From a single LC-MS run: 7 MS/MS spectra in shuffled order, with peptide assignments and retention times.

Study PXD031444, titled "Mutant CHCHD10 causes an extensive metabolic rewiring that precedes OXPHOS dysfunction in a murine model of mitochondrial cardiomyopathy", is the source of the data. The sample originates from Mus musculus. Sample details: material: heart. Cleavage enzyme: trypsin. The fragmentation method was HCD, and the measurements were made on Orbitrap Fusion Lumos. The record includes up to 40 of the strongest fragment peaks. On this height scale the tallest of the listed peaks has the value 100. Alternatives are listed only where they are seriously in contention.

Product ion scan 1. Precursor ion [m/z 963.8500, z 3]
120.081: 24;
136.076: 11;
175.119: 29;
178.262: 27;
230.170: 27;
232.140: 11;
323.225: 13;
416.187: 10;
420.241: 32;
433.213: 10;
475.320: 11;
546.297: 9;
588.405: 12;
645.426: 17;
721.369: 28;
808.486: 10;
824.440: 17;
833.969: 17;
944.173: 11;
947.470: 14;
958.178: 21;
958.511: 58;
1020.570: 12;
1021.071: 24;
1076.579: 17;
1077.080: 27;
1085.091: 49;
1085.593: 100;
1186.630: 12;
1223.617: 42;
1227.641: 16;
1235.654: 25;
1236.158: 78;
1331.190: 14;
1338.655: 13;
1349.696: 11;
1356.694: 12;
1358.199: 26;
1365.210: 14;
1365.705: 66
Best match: (tmtpro)-DVSDEK(tmtpro)LRDYIWNTLNSGR (very high)
Peak annotations: 175.12 (y1), 232.14 (y2), 433.21 (y4), 546.30 (y5), 947.47 (y8), 1223.62 (y10), 1338.66 (y11), 1020.57 (y14^2), 1085.09 (y15^2), 1235.65 (y18^2), 420.24 (b1), 721.37 (b4), 833.97 (b9^2), 416.19 (y4-NH3), 1076.58 (y15-NH3^2), 1349.70 (b18-NH3^2), 958.18 (prec-NH3^3), 136.08 (imm. Y), 958.51 (prec-NH3^3 13C), 1021.07 (y14^2 13C), 1077.08 (y15-NH3^2 13C), 1085.59 (y15^2 13C)
Elution time: 86.7 minutes

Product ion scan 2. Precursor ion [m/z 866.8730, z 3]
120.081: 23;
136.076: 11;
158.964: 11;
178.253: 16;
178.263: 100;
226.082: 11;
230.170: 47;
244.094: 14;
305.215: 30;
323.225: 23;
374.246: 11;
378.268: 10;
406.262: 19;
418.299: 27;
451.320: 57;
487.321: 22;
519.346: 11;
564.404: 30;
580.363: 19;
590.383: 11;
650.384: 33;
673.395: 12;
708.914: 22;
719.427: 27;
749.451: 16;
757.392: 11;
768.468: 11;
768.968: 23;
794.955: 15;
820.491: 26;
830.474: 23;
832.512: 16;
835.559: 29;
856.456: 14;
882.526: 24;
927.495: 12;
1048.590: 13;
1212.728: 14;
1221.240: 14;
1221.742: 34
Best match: (tmtpro)-TLAEIAK(tmtpro)AELDGTILK(tmtpro) (very high)
Peak annotations: 451.32 (y1), 564.40 (y2), 835.56 (y5), 406.26 (b1), 519.35 (b2), 590.38 (b3), 719.43 (b4), 832.51 (b5), 768.47 (b9^2), 882.53 (b11^2), 378.27 (a1), 305.22 (cleaved tag)
Elution time: 104.6 minutes

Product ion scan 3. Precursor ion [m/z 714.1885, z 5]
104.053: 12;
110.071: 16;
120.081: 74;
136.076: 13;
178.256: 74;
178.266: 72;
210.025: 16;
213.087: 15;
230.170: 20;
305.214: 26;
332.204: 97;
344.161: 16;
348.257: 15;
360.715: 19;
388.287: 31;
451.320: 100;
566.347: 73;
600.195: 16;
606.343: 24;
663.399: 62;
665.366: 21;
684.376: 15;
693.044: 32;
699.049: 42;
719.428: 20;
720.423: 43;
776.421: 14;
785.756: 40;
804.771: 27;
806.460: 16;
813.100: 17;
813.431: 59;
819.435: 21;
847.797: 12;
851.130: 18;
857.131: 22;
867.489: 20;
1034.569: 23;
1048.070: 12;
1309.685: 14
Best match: (tmtpro)-TAELSLDQFHDK(tmtpro)TPYTIMFGPDK(tmtpro) (very high)
Peak annotations: 451.32 (y1), 566.35 (y2), 663.40 (y3), 332.20 (y3^2), 720.42 (y4), 360.72 (y4^2), 867.49 (y5), 606.34 (b3), 719.43 (b4), 806.46 (b5), 1034.57 (b7), 1309.69 (b9), 665.37 (b12^3), 1048.07 (b13^2), 699.05 (b13^3), 785.76 (b15^3), 819.44 (b16^3), 857.13 (b17^3), 213.09 (int(PD)), 104.05 (imm. M), 110.07 (imm. H), 120.08 (imm. F), 136.08 (imm. Y), 305.21 (cleaved tag)
Elution time: 87.3 minutes

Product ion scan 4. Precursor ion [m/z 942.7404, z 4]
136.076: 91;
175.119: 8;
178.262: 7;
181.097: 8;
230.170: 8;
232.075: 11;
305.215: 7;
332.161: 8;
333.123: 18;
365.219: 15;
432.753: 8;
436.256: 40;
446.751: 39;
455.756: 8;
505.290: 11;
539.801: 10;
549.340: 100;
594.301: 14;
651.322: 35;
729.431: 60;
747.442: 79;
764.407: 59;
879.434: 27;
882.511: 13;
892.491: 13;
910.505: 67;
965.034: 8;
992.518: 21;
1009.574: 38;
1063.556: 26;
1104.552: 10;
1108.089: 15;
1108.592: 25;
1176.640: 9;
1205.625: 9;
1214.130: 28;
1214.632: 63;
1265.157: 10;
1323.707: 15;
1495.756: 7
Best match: (tmtpro)-MLPTYVC(cam)ATPDGTEK(tmtpro)GDFLALDLGGTNFR (very high)
Peak annotations: 175.12 (y1), 594.30 (y5), 651.32 (y6), 764.41 (y7), 879.43 (y8), 992.52 (y9), 1063.56 (y10), 1176.64 (y11), 1323.71 (y12), 1495.76 (y14), 1108.09 (y18^2), 1214.13 (y20^2), 436.26 (b1), 549.34 (b2), 747.44 (b4), 910.51 (b5), 1009.57 (b6), 1205.63 (y20-NH3^2), 729.43 (b4-H2O), 892.49 (b5-H2O), 882.51 (a5), 232.08 (int(C(cam)A)), 333.12 (int(C(cam)AT)), 136.08 (imm. Y), 305.22 (cleaved tag), 1108.59 (y18^2 13C), 1214.63 (y20^2 13C)
Elution time: 100.6 minutes

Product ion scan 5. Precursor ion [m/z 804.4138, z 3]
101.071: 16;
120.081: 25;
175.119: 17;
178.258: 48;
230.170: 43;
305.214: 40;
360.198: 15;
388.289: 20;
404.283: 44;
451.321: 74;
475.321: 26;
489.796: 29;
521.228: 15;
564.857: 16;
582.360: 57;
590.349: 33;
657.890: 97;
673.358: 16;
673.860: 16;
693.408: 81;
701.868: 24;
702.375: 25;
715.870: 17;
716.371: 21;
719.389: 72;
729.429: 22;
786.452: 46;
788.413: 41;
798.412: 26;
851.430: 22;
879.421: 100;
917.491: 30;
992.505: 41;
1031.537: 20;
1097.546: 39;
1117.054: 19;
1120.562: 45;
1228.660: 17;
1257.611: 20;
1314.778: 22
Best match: (tmtpro)-VADEC(cam)IQIM(ox)GGMGFMK(tmtpro) (high)
Peak annotations: 451.32 (y1), 582.36 (y2), 729.43 (y3), 786.45 (y4), 917.49 (y5), 1031.54 (y7), 404.28 (b1), 475.32 (b2), 590.35 (b3), 719.39 (b4), 879.42 (b5), 992.51 (b6), 1120.56 (b7), 851.43 (a5), 798.41 (prec-H2O^3), 101.07 (imm. Q), 120.08 (imm. F), 305.21 (cleaved tag)
Elution time: 66.8 minutes

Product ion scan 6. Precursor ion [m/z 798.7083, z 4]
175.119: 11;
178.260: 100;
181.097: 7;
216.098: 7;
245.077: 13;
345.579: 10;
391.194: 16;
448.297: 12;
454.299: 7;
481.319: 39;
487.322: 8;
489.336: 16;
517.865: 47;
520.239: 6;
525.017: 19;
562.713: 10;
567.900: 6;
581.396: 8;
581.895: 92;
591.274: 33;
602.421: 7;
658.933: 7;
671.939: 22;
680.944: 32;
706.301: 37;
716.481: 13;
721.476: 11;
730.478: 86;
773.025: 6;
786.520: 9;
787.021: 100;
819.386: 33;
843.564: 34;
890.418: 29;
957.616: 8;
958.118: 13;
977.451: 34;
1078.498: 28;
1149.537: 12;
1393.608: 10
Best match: (tmtpro)-ALIK(tmtpro)QPTVLILDEATSALDAESER (very high)
Peak annotations: 175.12 (y1), 391.19 (y3), 520.24 (y4), 591.27 (y5), 706.30 (y6), 819.39 (y7), 890.42 (y8), 977.45 (y9), 1078.50 (y10), 1149.54 (y11), 1393.61 (y13), 489.34 (b2), 602.42 (b3), 517.87 (b4^2), 581.90 (b5^2), 680.94 (b7^2), 730.48 (b8^2), 787.02 (b9^2), 843.56 (b10^2), 957.62 (b12^2), 671.94 (b7-H2O^2), 721.48 (b8-H2O^2), 245.08 (int(DE)), 958.12 (b12^2 13C)
Elution time: 114.8 minutes

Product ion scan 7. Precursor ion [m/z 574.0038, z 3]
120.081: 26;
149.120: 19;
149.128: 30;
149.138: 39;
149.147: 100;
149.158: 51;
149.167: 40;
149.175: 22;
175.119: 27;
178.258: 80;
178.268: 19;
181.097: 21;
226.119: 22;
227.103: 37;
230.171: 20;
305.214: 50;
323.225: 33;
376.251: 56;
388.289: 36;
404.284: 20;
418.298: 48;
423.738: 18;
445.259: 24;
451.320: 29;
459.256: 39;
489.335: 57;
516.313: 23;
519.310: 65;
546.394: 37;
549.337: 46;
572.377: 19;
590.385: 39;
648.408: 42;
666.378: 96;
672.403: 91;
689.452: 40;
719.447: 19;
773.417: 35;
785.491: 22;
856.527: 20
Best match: (tmtpro)-VDFPTAIGVVLER (very high)
Peak annotations: 175.12 (y1), 516.31 (y4), 672.40 (y6), 785.49 (y7), 856.53 (y8), 404.28 (b1), 519.31 (b2), 666.38 (b3), 120.08 (imm. F), 305.21 (cleaved tag)
Elution time: 96.4 minutes